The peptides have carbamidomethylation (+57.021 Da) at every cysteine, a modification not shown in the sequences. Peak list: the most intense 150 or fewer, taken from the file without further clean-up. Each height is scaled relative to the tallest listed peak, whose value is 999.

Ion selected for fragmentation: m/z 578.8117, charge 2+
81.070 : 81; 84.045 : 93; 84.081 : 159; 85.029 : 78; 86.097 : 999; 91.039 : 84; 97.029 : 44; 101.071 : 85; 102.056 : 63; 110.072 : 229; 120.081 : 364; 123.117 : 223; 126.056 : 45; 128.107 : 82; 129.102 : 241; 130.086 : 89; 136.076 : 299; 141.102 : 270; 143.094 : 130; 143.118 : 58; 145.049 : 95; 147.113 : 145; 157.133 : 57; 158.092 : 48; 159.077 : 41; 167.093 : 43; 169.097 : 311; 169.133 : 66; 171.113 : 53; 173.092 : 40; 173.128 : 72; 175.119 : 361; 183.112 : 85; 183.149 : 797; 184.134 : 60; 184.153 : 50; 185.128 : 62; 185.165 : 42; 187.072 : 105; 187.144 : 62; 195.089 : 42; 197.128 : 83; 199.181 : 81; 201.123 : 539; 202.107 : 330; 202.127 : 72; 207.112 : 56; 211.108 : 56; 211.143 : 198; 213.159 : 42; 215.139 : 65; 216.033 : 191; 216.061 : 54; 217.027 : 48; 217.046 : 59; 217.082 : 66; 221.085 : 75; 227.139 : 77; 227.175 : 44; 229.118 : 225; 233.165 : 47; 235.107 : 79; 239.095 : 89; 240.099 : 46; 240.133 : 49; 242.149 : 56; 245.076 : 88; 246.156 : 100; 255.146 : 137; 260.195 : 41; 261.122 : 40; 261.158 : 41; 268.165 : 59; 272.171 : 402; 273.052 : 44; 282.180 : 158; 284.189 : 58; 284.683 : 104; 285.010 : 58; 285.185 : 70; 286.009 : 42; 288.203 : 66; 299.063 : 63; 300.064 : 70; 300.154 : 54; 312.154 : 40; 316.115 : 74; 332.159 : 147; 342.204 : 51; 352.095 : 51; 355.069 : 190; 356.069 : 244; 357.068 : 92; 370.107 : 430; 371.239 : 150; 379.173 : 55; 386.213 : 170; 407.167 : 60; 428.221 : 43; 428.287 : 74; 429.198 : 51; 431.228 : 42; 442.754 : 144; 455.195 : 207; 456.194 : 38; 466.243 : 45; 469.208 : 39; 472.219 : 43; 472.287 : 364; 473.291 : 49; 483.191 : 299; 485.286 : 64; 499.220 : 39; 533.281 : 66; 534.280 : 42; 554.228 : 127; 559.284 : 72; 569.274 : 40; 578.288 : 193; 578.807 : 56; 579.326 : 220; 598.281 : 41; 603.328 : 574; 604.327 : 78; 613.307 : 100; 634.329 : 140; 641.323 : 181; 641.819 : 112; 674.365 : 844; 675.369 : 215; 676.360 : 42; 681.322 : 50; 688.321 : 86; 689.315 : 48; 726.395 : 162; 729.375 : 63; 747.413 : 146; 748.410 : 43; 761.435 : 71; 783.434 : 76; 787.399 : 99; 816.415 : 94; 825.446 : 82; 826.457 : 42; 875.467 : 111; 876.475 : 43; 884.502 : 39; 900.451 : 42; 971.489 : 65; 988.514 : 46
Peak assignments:
  175.12 y1
  466.24 y3
  613.31 y4
  726.40 y5
  825.45 y6
  988.51 y7
  169.10 b2
  332.16 b3
  431.23 b4
  158.09 y1-NH3
  971.49 y7-NH3
  141.10 a2
  578.81 precursor++
  84.05 immonium Q-NH3
  86.10 immonium L/I
  101.07 immonium Q
  120.08 immonium F
  136.08 immonium Y
Sequences that fit:
#1 [+26.0157]-AAYVLFYQR: 45%

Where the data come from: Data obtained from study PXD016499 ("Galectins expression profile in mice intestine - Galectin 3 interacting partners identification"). The biological source of the sample is Mus musculus. Conditions of this sample: strain: C57BL/6; material: jejunum enterocytes. Proteins were cut into peptides with trypsin. Acquired with HCD fragmentation.